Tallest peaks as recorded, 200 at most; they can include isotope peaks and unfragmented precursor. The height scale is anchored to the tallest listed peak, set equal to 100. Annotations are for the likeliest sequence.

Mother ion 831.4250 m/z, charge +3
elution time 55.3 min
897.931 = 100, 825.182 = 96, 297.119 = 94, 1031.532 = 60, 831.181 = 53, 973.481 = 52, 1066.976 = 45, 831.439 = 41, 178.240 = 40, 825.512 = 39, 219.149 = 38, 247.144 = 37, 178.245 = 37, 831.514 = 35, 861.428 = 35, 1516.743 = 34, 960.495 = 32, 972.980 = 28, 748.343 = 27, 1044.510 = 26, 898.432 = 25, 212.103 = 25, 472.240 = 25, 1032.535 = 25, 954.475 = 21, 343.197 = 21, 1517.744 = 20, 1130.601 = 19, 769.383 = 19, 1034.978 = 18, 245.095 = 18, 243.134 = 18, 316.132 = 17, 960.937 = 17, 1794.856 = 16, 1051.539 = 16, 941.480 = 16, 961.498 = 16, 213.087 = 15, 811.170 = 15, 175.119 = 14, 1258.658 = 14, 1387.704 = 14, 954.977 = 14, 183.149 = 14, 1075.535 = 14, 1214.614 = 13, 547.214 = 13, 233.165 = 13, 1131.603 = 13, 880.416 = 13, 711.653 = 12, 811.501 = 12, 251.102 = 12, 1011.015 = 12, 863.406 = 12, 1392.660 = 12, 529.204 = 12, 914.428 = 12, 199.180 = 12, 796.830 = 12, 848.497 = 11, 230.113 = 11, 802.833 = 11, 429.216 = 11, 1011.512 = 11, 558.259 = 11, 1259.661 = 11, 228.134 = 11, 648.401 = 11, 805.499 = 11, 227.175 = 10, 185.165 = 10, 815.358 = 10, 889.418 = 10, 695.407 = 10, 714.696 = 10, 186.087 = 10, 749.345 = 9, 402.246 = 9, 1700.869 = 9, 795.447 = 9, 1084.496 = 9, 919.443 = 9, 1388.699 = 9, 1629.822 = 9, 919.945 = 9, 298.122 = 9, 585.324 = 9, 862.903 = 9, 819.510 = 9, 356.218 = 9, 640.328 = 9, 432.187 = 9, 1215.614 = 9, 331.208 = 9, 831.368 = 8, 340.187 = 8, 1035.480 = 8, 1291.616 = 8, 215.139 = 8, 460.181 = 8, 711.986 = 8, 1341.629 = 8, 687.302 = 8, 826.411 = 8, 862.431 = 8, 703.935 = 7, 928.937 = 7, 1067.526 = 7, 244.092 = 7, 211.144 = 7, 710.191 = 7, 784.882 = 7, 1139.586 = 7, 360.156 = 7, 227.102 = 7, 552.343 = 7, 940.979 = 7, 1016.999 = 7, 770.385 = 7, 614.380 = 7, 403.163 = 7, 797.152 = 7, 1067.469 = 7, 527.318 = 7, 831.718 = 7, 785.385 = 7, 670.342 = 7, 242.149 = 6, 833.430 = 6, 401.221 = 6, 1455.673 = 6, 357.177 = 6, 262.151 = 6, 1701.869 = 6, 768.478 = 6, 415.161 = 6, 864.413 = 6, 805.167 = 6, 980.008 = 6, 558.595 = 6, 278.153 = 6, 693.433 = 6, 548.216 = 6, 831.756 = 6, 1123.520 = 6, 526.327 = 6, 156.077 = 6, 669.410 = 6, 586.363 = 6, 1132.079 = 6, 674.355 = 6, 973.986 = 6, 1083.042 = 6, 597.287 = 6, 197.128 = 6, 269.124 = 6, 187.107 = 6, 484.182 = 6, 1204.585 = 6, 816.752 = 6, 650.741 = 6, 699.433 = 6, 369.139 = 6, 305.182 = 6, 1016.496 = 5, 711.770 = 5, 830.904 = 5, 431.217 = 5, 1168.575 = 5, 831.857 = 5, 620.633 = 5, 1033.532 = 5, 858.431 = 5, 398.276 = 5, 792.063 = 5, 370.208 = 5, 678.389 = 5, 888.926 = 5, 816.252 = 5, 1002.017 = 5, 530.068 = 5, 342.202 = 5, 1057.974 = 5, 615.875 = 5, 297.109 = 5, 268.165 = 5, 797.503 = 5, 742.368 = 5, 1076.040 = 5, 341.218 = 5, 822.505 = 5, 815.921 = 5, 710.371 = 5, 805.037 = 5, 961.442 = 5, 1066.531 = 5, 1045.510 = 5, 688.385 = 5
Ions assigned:
897.931,y15++
898.432,y15++ M+1
212.103,b2-H2O
472.240,b4
954.475,y16++
343.197,b3
1794.856,y15
954.977,y16++ M+1
1075.535,y18++
1011.015,y17++
230.113,b2
1011.512,y17++ M+1
889.418,y15-NH3++
1084.496,y9
585.324,b5
1341.629,y11
826.411,y7
784.882,y13++
785.385,y13++ M+1
1455.673,y12
278.153,y2
1132.079,y19++
888.926,y15-H2O++
1002.017,y17-H2O++
1076.040,y18++ M+1
1066.531,y18-H2O++
Proposed peptides:
- (+43.01)-SVLELIPELNEKEEAYNSLMK, strong
PTMs: carbamylation on the N-terminus; Chemical formula: C109H178N26O38S; Calculated mass: 2491.2516 Da; Mass error: +0.6 ppm; Observed mass: 2491.253 Da; Stretches of unproven order: S1-V2, P7-E8, E11-K12, A15-L19, M20-K21

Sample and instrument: Material from Homo sapiens was analysed. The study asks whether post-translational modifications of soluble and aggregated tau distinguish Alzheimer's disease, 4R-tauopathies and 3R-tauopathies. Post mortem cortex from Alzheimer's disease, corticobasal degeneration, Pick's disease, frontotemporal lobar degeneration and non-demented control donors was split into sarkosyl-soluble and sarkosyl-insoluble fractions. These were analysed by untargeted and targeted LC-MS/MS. Sample conditions: material: post mortem brain cortex. The enzyme used for digestion was trypsin. Precursors were fragmented using HCD; instrument: Orbitrap Fusion Lumos.